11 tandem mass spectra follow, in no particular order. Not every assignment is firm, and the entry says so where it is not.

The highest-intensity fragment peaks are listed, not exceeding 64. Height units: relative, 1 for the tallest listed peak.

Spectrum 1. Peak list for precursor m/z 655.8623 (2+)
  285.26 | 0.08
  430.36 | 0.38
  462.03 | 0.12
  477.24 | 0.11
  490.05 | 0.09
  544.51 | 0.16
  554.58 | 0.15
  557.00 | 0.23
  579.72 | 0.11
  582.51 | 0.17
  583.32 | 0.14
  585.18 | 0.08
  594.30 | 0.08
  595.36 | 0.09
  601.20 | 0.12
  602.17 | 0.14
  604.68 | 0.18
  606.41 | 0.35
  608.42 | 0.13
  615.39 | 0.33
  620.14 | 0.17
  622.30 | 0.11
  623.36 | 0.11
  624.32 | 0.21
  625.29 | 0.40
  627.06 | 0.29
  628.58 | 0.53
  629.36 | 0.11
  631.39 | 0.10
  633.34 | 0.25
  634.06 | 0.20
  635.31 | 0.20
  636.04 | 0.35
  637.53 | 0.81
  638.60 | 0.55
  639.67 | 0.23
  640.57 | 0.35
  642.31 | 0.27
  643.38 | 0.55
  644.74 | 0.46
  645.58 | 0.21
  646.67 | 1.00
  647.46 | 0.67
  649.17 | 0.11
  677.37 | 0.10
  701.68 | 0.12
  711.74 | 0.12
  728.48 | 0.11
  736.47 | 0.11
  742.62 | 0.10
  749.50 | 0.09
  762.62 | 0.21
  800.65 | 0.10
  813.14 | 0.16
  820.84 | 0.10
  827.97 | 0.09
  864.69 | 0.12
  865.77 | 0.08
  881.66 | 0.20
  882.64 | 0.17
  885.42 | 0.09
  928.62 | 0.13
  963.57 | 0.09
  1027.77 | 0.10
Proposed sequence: VVALQNAANPGTR (probable, 85%); anything else (unlikely, 15%)
Residues whose order the peaks leave open: A3-L4, P10-R13
Peak annotations: 430.36 [y4]; 544.51 [y5]; 615.39 [y6]; 800.65 [y8]; 928.62 [y9]; 557.00 [y11++]; 606.41 [y12++]; 625.29 [b6]; 881.66 [b9]; 608.42 [b6-NH3]; 749.50 [b8-H2O]; 646.67 [precursor-H2O++]

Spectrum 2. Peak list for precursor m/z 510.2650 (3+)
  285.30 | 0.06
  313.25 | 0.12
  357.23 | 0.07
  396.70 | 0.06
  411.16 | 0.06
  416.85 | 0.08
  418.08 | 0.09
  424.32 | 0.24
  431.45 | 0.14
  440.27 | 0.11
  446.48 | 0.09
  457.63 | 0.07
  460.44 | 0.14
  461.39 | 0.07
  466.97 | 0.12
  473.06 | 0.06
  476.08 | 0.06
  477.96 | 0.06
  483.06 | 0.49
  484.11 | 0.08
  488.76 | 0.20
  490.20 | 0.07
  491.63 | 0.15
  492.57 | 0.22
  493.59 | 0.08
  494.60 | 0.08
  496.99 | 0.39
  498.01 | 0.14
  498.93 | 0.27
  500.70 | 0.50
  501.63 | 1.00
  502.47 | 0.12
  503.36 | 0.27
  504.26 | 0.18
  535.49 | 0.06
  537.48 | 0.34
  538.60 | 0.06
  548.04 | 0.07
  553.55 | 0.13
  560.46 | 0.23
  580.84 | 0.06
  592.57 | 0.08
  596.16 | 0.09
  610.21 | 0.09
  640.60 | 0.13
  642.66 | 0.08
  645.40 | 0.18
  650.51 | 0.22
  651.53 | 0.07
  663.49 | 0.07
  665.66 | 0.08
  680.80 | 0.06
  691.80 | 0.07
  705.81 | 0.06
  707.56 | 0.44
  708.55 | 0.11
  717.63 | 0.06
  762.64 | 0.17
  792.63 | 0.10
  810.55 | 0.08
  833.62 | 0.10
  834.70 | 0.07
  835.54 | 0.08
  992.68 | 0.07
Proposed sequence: KHYSDTFIIGGYK (possible, 55%); anything else (possible, 45%)
Peak annotations: 424.32 [y4]; 537.48 [y5]; 650.51 [y6]; 440.27 [b7++]; 992.68 [b8]; 496.99 [b8++]; 553.55 [b9++]; 431.45 [b7-H2O++]; 538.60 [y5 M+1]; 651.53 [y6 M+1]

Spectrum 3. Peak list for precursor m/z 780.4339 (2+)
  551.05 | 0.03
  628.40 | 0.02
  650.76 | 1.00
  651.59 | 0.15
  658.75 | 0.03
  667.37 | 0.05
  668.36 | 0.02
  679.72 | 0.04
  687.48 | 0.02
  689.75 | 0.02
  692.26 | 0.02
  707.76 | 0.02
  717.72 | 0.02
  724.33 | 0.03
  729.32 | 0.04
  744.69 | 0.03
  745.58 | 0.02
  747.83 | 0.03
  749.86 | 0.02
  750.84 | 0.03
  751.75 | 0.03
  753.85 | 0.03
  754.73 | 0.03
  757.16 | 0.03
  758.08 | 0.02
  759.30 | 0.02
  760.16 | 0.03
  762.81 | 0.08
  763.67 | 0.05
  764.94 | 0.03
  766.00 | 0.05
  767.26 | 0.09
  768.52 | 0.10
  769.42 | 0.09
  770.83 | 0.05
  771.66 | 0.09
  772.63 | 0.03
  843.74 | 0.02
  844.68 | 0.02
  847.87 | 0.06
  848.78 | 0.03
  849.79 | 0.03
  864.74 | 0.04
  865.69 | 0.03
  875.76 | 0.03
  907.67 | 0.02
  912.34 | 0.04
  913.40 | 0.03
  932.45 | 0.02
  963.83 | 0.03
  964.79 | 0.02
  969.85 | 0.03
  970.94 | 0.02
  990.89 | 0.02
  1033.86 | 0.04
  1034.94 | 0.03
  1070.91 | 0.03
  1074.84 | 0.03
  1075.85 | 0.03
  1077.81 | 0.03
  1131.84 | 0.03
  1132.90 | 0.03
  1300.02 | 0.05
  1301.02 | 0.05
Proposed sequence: no reliable match

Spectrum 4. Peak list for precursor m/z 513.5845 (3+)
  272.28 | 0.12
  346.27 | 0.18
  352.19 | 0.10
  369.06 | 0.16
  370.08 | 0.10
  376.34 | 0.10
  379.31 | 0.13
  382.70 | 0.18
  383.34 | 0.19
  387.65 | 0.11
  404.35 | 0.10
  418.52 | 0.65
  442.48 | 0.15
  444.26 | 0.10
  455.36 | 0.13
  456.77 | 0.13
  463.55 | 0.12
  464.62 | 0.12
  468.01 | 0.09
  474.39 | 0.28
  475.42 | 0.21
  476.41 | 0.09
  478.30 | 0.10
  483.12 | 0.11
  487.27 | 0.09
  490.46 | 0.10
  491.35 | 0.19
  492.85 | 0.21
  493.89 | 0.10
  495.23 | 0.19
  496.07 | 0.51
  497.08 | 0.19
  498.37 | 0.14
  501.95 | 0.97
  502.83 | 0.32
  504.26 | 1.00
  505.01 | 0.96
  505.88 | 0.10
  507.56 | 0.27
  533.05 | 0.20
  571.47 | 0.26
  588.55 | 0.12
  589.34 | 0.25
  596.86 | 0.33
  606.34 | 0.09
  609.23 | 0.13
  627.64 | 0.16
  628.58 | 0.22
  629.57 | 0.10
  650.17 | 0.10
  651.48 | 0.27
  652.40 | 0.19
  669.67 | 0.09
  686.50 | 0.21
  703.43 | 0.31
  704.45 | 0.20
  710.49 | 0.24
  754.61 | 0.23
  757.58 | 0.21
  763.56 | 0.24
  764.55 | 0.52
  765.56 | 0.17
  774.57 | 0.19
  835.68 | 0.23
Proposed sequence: no peptide assigned

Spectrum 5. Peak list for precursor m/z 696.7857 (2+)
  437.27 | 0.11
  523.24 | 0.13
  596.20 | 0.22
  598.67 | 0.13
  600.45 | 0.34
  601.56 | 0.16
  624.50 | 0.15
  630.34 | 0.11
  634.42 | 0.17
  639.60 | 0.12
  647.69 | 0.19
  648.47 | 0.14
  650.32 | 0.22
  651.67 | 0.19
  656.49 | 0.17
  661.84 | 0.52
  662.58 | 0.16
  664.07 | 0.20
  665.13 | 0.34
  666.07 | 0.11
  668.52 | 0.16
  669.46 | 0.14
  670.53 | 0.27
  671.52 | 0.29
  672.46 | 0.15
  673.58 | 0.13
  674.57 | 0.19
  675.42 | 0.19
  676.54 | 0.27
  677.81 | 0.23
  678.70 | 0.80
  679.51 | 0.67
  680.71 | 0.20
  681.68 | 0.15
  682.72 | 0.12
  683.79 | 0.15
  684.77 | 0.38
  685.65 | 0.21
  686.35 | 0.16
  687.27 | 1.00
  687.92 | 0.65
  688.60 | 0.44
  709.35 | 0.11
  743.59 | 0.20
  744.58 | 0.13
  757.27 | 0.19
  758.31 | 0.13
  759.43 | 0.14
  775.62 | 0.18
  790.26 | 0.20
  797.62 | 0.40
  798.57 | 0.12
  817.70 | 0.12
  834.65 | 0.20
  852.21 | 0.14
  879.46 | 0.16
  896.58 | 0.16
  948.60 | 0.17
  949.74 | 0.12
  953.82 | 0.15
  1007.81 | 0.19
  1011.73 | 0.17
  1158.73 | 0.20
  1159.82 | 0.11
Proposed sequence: unassigned

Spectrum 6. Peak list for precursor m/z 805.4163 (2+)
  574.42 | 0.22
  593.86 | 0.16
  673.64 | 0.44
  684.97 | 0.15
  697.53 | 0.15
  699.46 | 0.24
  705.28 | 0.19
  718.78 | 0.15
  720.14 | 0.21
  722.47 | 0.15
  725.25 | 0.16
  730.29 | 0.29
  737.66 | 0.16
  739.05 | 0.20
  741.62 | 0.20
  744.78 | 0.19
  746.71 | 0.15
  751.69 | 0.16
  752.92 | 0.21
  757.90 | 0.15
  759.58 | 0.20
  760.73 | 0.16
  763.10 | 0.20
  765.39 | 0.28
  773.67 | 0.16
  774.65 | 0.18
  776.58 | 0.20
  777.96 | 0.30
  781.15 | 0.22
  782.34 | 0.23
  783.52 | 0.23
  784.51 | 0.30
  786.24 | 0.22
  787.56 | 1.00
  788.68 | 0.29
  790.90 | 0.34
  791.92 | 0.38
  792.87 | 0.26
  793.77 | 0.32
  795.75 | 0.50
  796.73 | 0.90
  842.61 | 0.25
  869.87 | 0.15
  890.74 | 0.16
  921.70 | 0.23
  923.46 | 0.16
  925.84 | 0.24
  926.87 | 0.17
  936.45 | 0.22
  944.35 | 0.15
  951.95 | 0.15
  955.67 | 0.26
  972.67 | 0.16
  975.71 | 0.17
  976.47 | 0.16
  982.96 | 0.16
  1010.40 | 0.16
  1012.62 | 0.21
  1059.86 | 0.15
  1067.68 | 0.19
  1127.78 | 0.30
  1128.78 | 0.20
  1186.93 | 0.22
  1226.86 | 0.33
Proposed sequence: VNGLVDGLTGTWYSK (possible, 60%); anything else (possible, 40%)
Peak annotations: 741.62 [y6]; 842.61 [y7]; 955.67 [y8]; 1012.62 [y9]; 1127.78 [y10]; 1226.86 [y11]; 796.73 [precursor-H2O++]; 1128.78 [y10 M+1]

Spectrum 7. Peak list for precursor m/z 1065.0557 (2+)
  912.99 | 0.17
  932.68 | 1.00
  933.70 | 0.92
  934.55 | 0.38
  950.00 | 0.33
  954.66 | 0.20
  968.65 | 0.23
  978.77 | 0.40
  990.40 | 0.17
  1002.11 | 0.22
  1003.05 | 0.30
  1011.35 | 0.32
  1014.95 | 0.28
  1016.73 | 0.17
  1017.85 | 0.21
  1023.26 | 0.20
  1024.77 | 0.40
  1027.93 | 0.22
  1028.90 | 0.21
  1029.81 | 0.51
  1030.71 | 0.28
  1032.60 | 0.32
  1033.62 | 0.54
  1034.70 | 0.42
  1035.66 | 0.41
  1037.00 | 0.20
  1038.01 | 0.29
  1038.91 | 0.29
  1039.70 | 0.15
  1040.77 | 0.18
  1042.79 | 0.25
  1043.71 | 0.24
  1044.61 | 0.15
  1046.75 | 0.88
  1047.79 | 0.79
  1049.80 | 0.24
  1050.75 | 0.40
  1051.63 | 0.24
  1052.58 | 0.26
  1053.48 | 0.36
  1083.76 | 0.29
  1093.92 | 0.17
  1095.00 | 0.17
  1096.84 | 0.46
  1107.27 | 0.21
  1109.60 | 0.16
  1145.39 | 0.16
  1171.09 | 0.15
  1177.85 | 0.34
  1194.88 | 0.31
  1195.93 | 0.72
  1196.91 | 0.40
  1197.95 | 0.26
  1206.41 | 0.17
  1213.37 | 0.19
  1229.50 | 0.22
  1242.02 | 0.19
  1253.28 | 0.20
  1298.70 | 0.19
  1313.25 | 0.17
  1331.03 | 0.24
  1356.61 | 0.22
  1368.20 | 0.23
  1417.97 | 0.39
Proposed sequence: no peptide assigned

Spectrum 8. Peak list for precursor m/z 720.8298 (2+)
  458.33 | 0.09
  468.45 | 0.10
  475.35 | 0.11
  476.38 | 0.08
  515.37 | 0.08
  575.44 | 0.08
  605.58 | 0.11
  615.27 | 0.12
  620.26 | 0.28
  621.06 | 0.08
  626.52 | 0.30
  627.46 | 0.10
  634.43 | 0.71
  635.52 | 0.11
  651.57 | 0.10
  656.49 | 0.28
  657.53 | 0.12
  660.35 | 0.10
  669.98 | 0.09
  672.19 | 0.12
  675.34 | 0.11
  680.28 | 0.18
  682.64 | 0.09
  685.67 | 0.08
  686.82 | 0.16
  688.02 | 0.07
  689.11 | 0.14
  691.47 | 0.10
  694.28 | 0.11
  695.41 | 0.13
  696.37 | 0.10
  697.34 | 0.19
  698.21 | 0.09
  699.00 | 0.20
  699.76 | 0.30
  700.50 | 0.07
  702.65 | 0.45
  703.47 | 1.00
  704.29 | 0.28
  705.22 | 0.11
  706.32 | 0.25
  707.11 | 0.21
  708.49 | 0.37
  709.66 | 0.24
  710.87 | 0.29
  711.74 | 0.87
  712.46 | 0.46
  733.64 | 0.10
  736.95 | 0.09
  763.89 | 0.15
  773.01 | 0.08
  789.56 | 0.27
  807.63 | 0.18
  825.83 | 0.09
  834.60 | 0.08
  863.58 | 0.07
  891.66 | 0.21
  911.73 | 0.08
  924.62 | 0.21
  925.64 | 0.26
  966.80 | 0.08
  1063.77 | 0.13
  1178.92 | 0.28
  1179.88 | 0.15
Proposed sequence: YVDGDGTVPSESSK (likely, 65%); anything else (unlikely, 35%)
Peak annotations: 634.43 [y6]; 733.64 [y7]; 834.60 [y8]; 891.66 [y9]; 1063.77 [y11]; 708.49 [b7]; 807.63 [b8]; 789.56 [b8-H2O]; 711.74 [precursor-H2O++]; 635.52 [y6 M+1]

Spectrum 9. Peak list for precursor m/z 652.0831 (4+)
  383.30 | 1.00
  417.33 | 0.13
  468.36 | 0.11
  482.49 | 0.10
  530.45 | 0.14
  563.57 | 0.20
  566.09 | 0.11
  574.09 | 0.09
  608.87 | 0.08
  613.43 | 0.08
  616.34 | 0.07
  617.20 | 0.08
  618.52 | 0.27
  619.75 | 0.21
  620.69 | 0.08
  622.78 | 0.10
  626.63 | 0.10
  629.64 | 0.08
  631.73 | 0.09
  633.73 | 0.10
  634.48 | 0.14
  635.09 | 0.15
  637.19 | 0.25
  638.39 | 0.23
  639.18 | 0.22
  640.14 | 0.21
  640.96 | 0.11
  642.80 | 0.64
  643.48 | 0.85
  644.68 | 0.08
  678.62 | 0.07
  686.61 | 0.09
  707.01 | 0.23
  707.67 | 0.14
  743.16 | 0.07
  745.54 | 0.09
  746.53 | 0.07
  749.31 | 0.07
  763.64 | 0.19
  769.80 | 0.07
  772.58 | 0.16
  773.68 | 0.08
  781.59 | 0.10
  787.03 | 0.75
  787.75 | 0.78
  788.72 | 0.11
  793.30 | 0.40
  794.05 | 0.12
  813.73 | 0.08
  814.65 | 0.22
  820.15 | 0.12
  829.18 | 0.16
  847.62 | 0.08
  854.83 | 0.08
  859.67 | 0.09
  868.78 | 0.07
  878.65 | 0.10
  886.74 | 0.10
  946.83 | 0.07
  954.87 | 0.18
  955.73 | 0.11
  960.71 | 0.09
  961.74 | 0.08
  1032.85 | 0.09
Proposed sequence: unidentified

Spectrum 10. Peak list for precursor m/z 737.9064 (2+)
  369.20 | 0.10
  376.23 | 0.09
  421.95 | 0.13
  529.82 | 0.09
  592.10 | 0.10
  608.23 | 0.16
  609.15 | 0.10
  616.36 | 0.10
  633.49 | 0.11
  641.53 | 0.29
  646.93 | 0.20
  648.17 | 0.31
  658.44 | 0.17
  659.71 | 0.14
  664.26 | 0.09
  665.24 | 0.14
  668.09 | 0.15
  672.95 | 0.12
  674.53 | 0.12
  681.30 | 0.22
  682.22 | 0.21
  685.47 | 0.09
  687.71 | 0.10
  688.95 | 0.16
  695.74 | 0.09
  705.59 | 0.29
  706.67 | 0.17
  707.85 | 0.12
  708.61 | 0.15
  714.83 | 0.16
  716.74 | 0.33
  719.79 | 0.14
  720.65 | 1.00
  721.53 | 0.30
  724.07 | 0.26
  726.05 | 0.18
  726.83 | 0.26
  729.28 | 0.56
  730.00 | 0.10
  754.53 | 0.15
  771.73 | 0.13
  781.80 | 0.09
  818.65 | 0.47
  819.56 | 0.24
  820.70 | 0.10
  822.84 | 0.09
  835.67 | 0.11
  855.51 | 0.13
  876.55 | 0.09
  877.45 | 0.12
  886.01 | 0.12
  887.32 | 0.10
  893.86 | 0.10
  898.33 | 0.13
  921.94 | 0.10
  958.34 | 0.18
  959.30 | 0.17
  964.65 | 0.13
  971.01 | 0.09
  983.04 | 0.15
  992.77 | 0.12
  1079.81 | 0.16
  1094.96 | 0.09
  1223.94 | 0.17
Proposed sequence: none found

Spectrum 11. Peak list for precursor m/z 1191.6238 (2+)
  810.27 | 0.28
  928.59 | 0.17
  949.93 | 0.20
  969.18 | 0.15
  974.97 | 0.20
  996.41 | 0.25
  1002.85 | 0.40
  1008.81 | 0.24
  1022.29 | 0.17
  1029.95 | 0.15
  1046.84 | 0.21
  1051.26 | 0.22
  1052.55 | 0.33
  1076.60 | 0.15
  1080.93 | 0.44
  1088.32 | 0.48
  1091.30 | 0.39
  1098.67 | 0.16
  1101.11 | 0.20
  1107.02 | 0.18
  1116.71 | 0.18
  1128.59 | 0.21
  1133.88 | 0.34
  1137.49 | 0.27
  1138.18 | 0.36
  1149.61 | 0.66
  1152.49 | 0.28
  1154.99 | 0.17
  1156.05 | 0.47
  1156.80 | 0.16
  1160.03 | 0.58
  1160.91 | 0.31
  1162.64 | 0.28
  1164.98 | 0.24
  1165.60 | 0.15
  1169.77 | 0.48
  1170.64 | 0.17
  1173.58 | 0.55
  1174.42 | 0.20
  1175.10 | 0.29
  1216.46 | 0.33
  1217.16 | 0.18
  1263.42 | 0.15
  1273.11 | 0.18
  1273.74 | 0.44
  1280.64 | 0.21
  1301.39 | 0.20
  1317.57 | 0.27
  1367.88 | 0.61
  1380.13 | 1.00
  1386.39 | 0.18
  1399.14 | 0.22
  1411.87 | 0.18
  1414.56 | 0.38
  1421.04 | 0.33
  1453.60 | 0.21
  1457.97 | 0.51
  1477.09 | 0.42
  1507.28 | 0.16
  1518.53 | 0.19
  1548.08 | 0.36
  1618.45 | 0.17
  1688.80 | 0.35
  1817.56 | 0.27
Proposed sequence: unassigned

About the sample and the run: Species sampled: Selaginella moellendorffii. Enzyme used for proteolysis: trypsin. The measurements were made on Orbitrap Fusion Lumos. Expect fragment mass errors of up to 0.5 m/z.